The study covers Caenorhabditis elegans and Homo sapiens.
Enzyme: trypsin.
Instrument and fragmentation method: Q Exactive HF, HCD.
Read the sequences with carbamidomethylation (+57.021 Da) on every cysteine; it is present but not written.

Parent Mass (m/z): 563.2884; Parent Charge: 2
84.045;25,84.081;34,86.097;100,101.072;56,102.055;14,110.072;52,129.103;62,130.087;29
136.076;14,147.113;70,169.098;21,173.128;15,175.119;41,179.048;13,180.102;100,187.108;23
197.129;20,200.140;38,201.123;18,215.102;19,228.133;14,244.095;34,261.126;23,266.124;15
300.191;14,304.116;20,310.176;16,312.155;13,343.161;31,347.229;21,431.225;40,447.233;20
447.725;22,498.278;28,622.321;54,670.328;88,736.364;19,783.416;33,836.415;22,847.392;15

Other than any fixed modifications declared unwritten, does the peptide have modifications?
The answer is no.

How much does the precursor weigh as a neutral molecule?
The calculation (m/z − 1.00728) × 2 returns 1124.562 Da.

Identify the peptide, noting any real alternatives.
VDQLGDSHVR - very high, 99%

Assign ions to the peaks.
84.045 Q-NH3 immonium
86.097 L/I immonium
101.072 Q immonium
110.072 H immonium
175.119 y1
187.108 a2
215.102 b2
343.161 b3
447.233 y8-H2O^2
447.725 y8-NH3^2
498.278 y4
670.328 y6
783.416 y7

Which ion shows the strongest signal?
m/z 86.097 is identified as L/I immonium, representing the immonium ion of leucine or isoleucine.

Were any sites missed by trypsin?
There are none.

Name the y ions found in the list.
y1, y4, y6 and y7.